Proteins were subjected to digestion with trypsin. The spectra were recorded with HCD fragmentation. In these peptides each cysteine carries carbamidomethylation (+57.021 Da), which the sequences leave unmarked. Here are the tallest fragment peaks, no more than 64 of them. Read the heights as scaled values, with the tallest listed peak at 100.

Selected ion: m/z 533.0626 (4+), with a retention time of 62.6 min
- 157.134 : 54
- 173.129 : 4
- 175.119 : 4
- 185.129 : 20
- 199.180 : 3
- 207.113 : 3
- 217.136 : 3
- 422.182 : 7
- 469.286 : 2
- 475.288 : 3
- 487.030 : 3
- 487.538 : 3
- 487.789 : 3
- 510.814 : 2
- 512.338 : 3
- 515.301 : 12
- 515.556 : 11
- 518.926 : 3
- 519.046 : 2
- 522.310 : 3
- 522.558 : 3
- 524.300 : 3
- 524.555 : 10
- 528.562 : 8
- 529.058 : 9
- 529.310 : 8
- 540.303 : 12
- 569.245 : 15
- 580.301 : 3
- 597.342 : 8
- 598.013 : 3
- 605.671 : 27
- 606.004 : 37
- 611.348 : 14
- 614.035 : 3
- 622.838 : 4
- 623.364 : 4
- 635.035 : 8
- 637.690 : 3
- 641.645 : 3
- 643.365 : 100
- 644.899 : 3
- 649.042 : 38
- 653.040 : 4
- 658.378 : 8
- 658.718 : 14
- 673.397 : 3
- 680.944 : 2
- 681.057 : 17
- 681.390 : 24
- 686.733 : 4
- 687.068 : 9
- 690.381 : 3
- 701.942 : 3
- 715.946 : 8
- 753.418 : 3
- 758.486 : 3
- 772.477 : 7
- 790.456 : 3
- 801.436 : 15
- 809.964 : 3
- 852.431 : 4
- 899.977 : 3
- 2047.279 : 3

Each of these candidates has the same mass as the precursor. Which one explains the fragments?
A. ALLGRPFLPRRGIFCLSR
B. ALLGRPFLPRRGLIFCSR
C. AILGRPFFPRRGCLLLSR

Choice B (ALLGRPFLPRRGLIFCSR). Matching the b and y ions to the spectrum gives 9 for A, 11 for B and 9 for C.

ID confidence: secure, 99%
What each peak is: y1 = 175.119, y3 = 422.182, y4 = 569.245, y7 = 852.431, y13++ = 809.964, y13+++ = 540.303, y15+++ = 611.348, y16+++ = 649.042, y16++++ = 487.030, y17+++ = 686.733, y17++++ = 515.301, b2 = 185.129, b16+++ = 623.364, y10-NH3++ = 622.838, y13-NH3++ = 801.436, b13-NH3++ = 715.946, b14-NH3++ = 772.477, a2 = 157.134, precursor-H2O++++ = 528.562, y17++++ 13C = 515.556, y17+++ 13C = 687.068